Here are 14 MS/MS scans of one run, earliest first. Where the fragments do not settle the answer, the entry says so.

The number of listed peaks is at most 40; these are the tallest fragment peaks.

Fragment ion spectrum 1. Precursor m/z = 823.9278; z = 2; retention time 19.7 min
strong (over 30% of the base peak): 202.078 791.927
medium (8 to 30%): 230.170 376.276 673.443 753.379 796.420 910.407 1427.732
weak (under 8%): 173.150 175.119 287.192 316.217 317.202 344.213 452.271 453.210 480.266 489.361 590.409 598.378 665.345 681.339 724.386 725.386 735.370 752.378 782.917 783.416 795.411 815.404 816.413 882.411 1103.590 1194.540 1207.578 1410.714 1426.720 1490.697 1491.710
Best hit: (+229.16)-SYSNNDM(+15.99)TLK(+229.16), probability 0.90
Backbone bonds with an ion: 7 of 9
What each peak is: {"tag ion": 230.170, "b1": 317.202, "y1": 376.276, "a2": 452.271, "b2": 480.266, "y2": 489.361, "y3": 590.409, "y4-CH4SO": 673.443, "b4": 681.339, "p-CH4SO 2+": 791.927, "p-NH3 2+": 815.404, "a6": 882.411, "b6": 910.407, "y8-CH4SO": 1103.590, "b9-CH4SO": 1207.578}

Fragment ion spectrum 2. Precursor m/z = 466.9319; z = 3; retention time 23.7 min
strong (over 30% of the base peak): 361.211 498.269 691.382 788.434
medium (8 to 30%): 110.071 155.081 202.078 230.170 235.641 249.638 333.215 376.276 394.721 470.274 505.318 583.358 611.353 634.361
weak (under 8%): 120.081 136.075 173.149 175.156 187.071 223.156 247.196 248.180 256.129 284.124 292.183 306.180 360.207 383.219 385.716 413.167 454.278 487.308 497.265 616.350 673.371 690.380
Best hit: (+229.16)-MHIPGEEK(+229.16), probability 0.99
Backbone bonds with an ion: 7 of 7
What each peak is: {"imm. H": 110.071, "int(PG)": 155.081, "int(GE)": 187.071, "tag ion": 230.170, "b2 2+": 249.638, "int(PGE)": 284.124, "b3 2+": 306.180, "a1": 333.215, "b1": 361.211, "y1": 376.276, "b5 2+": 383.219, "y5-H2O 2+": 385.716, "y5 2+": 394.721, "int(PGEE)": 413.167, "a2": 470.274, "y2-H2O": 487.308, "b2": 498.269, "y2": 505.318, "a3": 583.358, "b3": 611.353, "y3-H2O": 616.350, "y3": 634.361, "y4-H2O": 673.371, "y4": 691.382, "y5": 788.434}

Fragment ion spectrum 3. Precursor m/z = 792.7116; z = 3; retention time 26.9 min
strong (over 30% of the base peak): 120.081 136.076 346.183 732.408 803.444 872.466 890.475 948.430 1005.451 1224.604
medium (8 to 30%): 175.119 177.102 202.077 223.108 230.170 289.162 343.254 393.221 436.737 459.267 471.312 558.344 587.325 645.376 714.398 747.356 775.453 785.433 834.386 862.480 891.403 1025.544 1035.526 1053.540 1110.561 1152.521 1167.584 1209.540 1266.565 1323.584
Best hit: (+229.16)-LQSSSASYGGGFGGGSC(+57.02)QLGGGR, probability 0.99
Backbone bonds with an ion: 21 of 22
What each peak is: {"imm. F": 120.081, "imm. Y": 136.076, "y1": 175.119, "tag ion": 230.170, "y3": 289.162, "b1": 343.254, "y4": 346.183, "y5": 459.267, "b2": 471.312, "b3": 558.344, "y6": 587.325, "b4": 645.376, "b5-H2O": 714.398, "b5": 732.408, "y7": 747.356, "a6": 775.453, "b6-H2O": 785.433, "b6": 803.444, "y8": 834.386, "a7": 862.480, "b7-H2O": 872.466, "b7": 890.475, "y9": 891.403, "y10": 948.430, "y11": 1005.451, "a8": 1025.544, "b8-H2O": 1035.526, "b8": 1053.540, "b9": 1110.561, "y12": 1152.521, "b10": 1167.584, "y13": 1209.540, "b11": 1224.604, "y14": 1266.565, "y15": 1323.584}

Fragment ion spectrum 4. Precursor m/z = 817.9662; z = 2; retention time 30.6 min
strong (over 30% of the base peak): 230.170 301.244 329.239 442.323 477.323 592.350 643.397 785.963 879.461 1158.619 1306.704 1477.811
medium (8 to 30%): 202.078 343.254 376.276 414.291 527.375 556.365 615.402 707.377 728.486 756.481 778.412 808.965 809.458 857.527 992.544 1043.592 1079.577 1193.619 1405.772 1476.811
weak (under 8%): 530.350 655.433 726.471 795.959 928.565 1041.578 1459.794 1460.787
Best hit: (+229.16)-LAIQAAEDM(+15.99)AK(+229.16), probability 0.45; else (+229.16)-LALQAAEDM(+15.99)AK(+229.16), probability 0.45
The I/L forms fit the peaks equally well.
What each peak is, taking the likeliest candidate: {"tag ion": 230.170, "b1": 343.254, "y1": 376.276, "b2": 414.291, "b3": 527.375, "y3-CH4SO": 530.350, "b4": 655.433, "b5": 726.471, "p-CH4SO 2+": 785.963, "p-H2O 2+": 808.965, "b8": 1041.578}

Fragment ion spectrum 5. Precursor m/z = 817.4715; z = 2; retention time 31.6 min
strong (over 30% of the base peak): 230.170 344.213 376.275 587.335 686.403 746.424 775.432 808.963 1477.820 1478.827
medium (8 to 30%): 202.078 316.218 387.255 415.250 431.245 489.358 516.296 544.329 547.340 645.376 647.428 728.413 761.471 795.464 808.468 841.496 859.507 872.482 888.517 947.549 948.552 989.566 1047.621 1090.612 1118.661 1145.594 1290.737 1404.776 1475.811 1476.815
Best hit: (+229.16)-NSLTTLPMGGGK(+229.16), probability 0.99
Backbone bonds with an ion: 8 of 11
What each peak is: {"tag ion": 230.170, "a1": 316.218, "b1": 344.213, "y1": 376.275, "b2": 431.245, "b3": 544.329, "y4": 547.340, "b4": 645.376, "b5-H2O": 728.413, "b5": 746.424, "y6": 775.432, "p-H2O 2+": 808.468, "p-NH3 2+": 808.963, "b6-H2O": 841.496, "b6": 859.507, "y7": 888.517, "y8": 989.566, "y9": 1090.612, "y11": 1290.737}

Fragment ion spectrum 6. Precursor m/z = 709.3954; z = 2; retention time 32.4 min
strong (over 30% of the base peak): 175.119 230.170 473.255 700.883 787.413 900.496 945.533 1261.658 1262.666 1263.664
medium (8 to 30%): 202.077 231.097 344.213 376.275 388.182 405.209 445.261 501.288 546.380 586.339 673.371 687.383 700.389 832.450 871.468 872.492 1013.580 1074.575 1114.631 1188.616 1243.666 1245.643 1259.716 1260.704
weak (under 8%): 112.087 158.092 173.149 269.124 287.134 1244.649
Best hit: (+229.16)-NELSNLITER, probability 0.99
Backbone bonds with an ion: 9 of 9
What each peak is: {"imm. R-NH3": 112.087, "y1-NH3": 158.092, "y1": 175.119, "tag ion": 230.170, "int(TE)": 231.097, "y2-NH3": 287.134, "b1": 344.213, "y3-NH3": 388.182, "y3": 405.209, "a2": 445.261, "b2": 473.255, "b3": 586.339, "b4": 673.371, "p-H2O 2+": 700.389, "p-NH3 2+": 700.883, "b5": 787.413, "y7": 832.450, "b6": 900.496, "y8": 945.533, "b7": 1013.580, "y9": 1074.575, "b8": 1114.631, "b9": 1243.666}

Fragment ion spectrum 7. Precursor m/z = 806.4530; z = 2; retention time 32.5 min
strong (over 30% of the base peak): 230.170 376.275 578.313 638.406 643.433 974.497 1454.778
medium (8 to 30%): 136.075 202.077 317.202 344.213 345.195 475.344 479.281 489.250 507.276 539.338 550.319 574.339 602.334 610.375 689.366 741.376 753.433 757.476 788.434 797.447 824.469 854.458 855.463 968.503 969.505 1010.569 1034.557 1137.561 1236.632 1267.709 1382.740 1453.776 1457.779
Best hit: (+229.16)-DGSISVADYVK(+229.16), probability 0.99
Backbone bonds with an ion: 9 of 10
What each peak is: {"imm. Y": 136.075, "tag ion": 230.170, "a1": 317.202, "b1": 345.195, "y1": 376.275, "y2": 475.344, "b3": 489.250, "a4": 574.339, "b4": 602.334, "y3": 638.406, "b5": 689.366, "y4": 753.433, "b6": 788.434, "p-H2O 2+": 797.447, "y5": 824.469, "b8": 974.497, "y7": 1010.569, "b9": 1137.561, "b10": 1236.632, "y10": 1267.709}

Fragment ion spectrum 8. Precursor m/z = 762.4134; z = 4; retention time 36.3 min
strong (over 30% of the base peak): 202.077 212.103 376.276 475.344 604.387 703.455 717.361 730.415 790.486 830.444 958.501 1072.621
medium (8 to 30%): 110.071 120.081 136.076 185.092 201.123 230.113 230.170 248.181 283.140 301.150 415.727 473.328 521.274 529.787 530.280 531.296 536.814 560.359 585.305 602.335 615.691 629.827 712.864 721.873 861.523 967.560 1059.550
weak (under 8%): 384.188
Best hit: (+229.16)-VSDADLQTQATTIVTSNPNASVEVK(+229.16), probability 0.99
Backbone bonds with an ion: 13 of 24
What each peak is: {"int(VT)": 201.123, "int(NP)": 212.103, "int(QT)": 230.113, "tag ion": 230.170, "int(PNA)": 283.140, "int(TQA)": 301.150, "y1": 376.276, "y2": 475.344, "b3": 531.296, "y8 2+": 536.814, "b4": 602.335, "y3": 604.387, "y4": 703.455, "b5": 717.361, "y5": 790.486, "b6": 830.444, "y6": 861.523, "b7": 958.501, "b8": 1059.550, "y8": 1072.621}

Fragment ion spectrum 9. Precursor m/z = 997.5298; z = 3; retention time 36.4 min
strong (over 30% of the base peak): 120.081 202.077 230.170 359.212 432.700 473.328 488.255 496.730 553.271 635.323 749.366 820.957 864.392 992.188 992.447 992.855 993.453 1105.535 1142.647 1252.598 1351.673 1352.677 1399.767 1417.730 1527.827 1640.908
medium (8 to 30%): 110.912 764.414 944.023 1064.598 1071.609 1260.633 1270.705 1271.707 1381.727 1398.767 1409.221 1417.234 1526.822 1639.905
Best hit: (+229.16)-EEFNDQLFVLQQQAEQQGRPK(+229.16), probability 0.99
Backbone bonds with an ion: 15 of 20
What each peak is: {"imm. F": 120.081, "tag ion": 230.170, "b1": 359.212, "y2": 473.328, "b2": 488.255, "b3": 635.323, "b4": 749.366, "b5": 864.392, "b6": 992.447, "b6 13C": 993.453, "y7": 1071.609, "b7": 1105.535, "y8": 1142.647, "b8": 1252.598, "y9": 1270.705, "y9 13C": 1271.707, "b9": 1351.673, "b9 13C": 1352.677, "y10-NH3": 1381.727, "y10": 1398.767, "y10 13C": 1399.767, "y11": 1526.822, "y11 13C": 1527.827, "y12": 1639.905, "y12 13C": 1640.908}

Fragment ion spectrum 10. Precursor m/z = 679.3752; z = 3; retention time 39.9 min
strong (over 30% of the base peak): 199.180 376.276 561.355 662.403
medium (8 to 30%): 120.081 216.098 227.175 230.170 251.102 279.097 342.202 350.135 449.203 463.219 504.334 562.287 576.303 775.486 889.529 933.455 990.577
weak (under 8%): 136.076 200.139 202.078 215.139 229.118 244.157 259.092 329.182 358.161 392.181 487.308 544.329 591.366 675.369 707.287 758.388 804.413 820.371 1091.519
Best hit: (+229.16)-VADNEFADLLQSQK(+229.16), probability 0.90
Backbone bonds with an ion: 5 of 13
What each peak is: {"imm. F": 120.081, "tag ion": 230.170, "y2-NH3 2+": 244.157, "y1": 376.276, "a3": 487.308, "y2": 504.334, "y3": 591.366, "b5": 758.388, "b8": 1091.519}

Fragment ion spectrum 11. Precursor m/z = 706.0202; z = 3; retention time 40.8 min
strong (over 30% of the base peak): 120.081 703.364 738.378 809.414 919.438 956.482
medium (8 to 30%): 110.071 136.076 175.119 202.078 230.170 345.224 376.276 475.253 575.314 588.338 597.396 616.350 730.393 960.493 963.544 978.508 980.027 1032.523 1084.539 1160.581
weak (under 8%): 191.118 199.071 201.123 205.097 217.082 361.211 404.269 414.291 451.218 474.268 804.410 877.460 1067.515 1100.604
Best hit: (+229.16)-MNIDTDLQFAYTEGIR, probability 0.90
Backbone bonds with an ion: 14 of 15
What each peak is: {"imm. F": 120.081, "imm. Y": 136.076, "y1": 175.119, "int(DT-H2O)": 199.071, "int(DT)": 217.082, "tag ion": 230.170, "y3": 345.224, "b1": 361.211, "y4": 474.268, "b2": 475.253, "y5": 575.314, "b3": 588.338, "b4": 703.364, "y6": 738.378, "b5": 804.410, "y7": 809.414, "b6": 919.438, "y8": 956.482, "b7": 1032.523, "y9-NH3": 1067.515, "y9": 1084.539, "b8": 1160.581}

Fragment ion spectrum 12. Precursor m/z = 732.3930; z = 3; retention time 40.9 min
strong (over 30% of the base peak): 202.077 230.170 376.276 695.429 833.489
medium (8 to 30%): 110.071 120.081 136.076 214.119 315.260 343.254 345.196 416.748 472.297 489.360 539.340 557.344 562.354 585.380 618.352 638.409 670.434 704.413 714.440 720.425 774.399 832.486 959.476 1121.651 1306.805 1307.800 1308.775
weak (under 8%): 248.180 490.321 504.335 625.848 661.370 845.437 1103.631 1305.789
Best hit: (+229.16)-SWGVDANLQQFGTWK(+229.16), probability 0.90
Backbone bonds with an ion: 6 of 14
What each peak is: {"imm. F": 120.081, "tag ion": 230.170, "y1": 376.276, "y2": 562.354, "y4": 720.425, "b5": 774.399, "b6": 845.437, "b7": 959.476}

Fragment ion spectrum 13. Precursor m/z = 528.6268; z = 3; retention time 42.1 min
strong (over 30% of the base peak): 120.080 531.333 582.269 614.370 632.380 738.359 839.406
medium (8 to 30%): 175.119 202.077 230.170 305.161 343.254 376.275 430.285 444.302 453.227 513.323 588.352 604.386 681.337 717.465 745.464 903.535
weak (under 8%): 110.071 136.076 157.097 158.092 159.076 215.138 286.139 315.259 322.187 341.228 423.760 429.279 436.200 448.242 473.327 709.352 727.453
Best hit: (+229.16)-LTSTITGVEMFR, probability 0.99
Backbone bonds with an ion: 11 of 11
What each peak is: {"imm. F": 120.080, "int(GV)": 157.097, "y1-NH3": 158.092, "int(TG)": 159.076, "y1": 175.119, "int(TI)": 215.138, "tag ion": 230.170, "int(GVE)": 286.139, "y2-NH3": 305.161, "a1": 315.259, "y2": 322.187, "b1": 343.254, "y3-NH3": 436.200, "b2": 444.302, "y3": 453.227, "b3-H2O": 513.323, "b3": 531.333, "y4": 582.269, "a4": 604.386, "b4-H2O": 614.370, "b4": 632.380, "y5": 681.337, "a5": 717.465, "b5-H2O": 727.453, "y6": 738.359, "b5": 745.464, "y7": 839.406, "b7": 903.535}

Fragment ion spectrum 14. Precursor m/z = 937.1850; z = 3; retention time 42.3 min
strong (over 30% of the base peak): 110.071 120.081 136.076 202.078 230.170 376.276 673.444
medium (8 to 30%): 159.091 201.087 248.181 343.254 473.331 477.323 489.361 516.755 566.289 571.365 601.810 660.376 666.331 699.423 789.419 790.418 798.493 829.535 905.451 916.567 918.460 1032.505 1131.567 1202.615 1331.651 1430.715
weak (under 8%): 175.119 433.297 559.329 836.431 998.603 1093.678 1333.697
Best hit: (+229.16)-LLDQVISLPMHTELDEEQLK(+229.16), probability 0.90
Backbone bonds with an ion: 8 of 19
What each peak is: {"imm. H": 110.071, "tag ion": 230.170, "b1": 343.254, "y1": 376.276, "y2": 489.361, "b3": 571.365, "b4": 699.423, "b5": 798.493, "b7": 998.603, "b8-H2O": 1093.678, "y9": 1333.697}

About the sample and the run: In terms of species, the sample is from Chryseobacterium sp. P567. Sample conditions: strain: WX1; material: cells; time: 24 h; medium: doxycycline degradation medium. The peptides result from digestion with trypsin. Instrument: Orbitrap Exploris 480 (fragmentation by HCD).